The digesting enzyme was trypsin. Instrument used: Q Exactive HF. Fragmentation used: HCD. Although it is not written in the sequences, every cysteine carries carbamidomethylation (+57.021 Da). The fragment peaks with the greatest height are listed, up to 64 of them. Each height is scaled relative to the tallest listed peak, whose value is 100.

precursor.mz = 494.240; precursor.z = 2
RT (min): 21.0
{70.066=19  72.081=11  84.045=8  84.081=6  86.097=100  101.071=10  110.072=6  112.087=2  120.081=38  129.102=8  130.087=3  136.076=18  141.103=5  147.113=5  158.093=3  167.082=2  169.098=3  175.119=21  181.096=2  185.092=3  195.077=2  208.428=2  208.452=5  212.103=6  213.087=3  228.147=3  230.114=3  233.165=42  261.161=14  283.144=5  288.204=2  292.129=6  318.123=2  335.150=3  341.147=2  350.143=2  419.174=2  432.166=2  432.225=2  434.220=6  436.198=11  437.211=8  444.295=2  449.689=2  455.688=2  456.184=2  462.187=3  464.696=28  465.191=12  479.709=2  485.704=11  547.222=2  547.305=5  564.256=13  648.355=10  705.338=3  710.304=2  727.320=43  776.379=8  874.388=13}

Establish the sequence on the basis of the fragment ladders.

In neutral form, the 2+ precursor at m/z 494.240 has a mass of 986.465 Da.

y series | from C-terminus | start H2O + H+ (19.018):
y1 175.119: +156.101 = R
y2 335.150: +160.031 = C(+57.02)
y3 436.198: +101.048 = T
y4 564.256: +128.058 = Q
y5 727.320: +163.064 = Y
y6 874.388: +147.068 = F
Intact peptide (MH+) less the final y ion: 113.08 = L/I

The match is the peptide IFYQTCR. Its calculated mass is 986.464 Da. The steps do not tell L from I, so the letters chosen there are not shown by the ladders.

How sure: very high, 99%
Fragment matches: 84.05 = immonium Q-NH3 | 86.10 = immonium L/I | 101.07 = immonium Q | 112.09 = immonium R-NH3 | 120.08 = immonium F | 136.08 = immonium Y | 158.09 = y1-NH3 | 175.12 = y1 | 212.10 = QT-H2O internal | 230.11 = QT internal | 233.17 = a2 | 261.16 = b2 | 292.13 = YQ internal | 318.12 = y2-NH3 | 335.15 = y2 | 419.17 = y3-NH3 | 436.20 = y3 | 564.26 = y4 | 727.32 = y5 | 874.39 = y6